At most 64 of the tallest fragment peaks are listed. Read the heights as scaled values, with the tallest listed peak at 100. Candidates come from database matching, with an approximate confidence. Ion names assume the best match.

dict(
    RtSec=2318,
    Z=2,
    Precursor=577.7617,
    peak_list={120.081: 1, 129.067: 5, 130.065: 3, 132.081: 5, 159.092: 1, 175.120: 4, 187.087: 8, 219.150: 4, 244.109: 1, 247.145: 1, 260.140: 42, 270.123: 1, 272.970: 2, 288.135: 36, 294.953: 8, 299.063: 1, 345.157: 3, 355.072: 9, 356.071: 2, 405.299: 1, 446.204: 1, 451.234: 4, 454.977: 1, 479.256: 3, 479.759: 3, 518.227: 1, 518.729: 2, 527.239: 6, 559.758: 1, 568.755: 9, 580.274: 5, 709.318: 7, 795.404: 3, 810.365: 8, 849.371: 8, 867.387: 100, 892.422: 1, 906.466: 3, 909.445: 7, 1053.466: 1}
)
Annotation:
- y1 +R, 175.120
- y3 +FE, 451.234
- y4 +E, 580.274
- y5 +E, 709.318
- y6 +T, 810.365
- y7 +G, 867.387
- y8 +W, 1053.466
- y8²⁺, 527.239
- b2 +TW, 288.135
- b3 +G, 345.157
- b4 +T, 446.204
- y7-H2O, 849.371
- y8-H2O²⁺, 518.227
- y8-NH3²⁺, 518.729
- b2-H2O, 270.123
- a2, 260.140
- precursor-H2O²⁺, 568.755
- internal-WG, 244.109
- imm F, 120.081
- imm W, 159.092
Putative peptide: TWGTEEFER [0.99]
Mods: none
Chemical formula: C51H71N13O18
Precursor mass error: +4.2 ppm
Protein: Cytochrome b-c1 complex subunit 8 (UQCRQ, O14949)
Position in protein: 61-69
Observed mass: 1153.509 Da
Residues the ladder does not order: F7-E8

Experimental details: Source species: Homo sapiens. The method of fragmentation was HCD.